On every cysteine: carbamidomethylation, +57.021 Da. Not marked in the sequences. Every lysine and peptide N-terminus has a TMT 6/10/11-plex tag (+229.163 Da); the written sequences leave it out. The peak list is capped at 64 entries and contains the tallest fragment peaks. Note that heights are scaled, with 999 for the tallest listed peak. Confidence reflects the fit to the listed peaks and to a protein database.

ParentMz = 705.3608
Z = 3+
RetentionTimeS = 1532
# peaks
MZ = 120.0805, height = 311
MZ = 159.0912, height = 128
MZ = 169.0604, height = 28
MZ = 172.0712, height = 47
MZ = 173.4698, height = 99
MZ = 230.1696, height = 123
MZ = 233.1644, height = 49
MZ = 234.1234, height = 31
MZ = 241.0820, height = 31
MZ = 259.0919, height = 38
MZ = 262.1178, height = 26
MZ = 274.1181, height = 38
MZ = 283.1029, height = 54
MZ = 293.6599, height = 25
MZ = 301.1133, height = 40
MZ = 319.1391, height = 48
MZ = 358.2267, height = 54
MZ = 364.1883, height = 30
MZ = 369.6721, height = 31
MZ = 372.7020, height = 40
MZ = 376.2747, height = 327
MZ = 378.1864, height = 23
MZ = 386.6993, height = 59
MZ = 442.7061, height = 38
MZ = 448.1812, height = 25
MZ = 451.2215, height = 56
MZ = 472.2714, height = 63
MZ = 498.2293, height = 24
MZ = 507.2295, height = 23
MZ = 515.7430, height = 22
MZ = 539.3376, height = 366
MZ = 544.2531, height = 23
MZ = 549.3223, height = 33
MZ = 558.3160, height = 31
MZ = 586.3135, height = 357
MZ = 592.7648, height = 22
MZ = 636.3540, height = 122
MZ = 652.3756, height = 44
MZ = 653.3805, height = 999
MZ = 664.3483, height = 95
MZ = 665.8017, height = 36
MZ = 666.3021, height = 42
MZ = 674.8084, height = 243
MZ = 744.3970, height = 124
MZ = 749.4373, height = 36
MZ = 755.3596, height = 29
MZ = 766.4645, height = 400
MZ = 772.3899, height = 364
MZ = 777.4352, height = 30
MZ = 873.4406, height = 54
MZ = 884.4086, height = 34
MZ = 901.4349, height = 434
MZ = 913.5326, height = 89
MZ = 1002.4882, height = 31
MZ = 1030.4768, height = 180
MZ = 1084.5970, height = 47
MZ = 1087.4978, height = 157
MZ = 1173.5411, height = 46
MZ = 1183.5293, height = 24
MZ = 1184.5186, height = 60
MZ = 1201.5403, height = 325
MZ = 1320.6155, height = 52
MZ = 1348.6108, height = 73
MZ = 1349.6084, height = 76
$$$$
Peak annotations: y1 376.27, y2 539.34, y3 653.38, y4 766.46, y5 913.53, y7 1084.60, b1 358.23, b2 472.27, b3 586.31, b4 772.39, b5 901.43, b6 1030.48, b7 1087.50, b8 1201.54, b9 1348.61, y3-NH3 636.35, y4-NH3 749.44, b4-NH3 755.36, b5-NH3 884.41, b8-H2O 1183.53, b8-NH3 1184.52, a3 558.32, a4 744.40, a5 873.44, a6 1002.49, a8 1173.54, a9 1320.62, internal-GN 172.07, internal-NF-CO 234.12, internal-EE-H2O 241.08, internal-EE 259.09, internal-NF 262.12, internal-EGN-H2O 283.10, internal-EGN 301.11, internal-GNF 319.14, internal-EGNF 448.18, F immonium 120.08, W immonium 159.09, whole tag 230.17, b9 M+1 1349.61
Call: QNNWEEGNFINYK
Probability: 99%
Mods: only the fixed ones; Formula: C90[13C]8H142N22[15N]2O28; Calculated monoisotopic mass: 2113.0634 Da; Mass error: -1.4 ppm; Bonds covered: 12 of 12; Neutral mass: 2113.061 Da; Order not fixed by the main ion series: none

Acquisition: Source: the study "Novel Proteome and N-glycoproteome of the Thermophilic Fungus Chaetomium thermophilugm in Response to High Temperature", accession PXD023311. Organism: Thermochaetoides thermophila. The sample: strain: CGMCC 3.17990; material: mycelium; medium: CCM medium; time: 3 days growth; temperature: 30, 50 and 55 °C mixed in one TMT set; fraction: 18. Proteins were digested with trypsin. These are HCD spectra acquired on Q Exactive Plus.